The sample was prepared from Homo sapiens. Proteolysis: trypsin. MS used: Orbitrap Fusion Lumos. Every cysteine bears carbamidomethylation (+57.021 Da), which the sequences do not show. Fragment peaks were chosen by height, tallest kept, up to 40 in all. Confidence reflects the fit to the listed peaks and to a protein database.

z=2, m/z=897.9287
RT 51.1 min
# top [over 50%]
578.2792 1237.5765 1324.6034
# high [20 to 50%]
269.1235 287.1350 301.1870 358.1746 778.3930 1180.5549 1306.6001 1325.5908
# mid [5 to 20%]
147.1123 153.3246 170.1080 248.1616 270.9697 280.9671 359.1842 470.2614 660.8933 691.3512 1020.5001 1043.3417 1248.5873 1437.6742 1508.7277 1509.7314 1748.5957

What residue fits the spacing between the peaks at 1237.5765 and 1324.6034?
The gap comes to 87.0269. The residue that fits is serine (S), residue mass 87.0320.

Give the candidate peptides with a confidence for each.
#1 ASQALSGCEISISNETK (0.99)

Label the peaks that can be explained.
y1: 147.1123
y2: 248.1616
y5: 578.2792
y6: 691.3512
y7: 778.3930
y10: 1180.5549
y11: 1237.5765
y12: 1324.6034
y13: 1437.6742
y14: 1508.7277
b3: 287.1350
b4: 358.1746
y12-H2O: 1306.6001
b3-H2O: 269.1235
y14 M+1: 1509.7314

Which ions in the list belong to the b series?
b3 and b4.

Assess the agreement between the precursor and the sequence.
Taking 897.9305 as the calculated m/z, the error equals -2.1 ppm.

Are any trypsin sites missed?
There are none.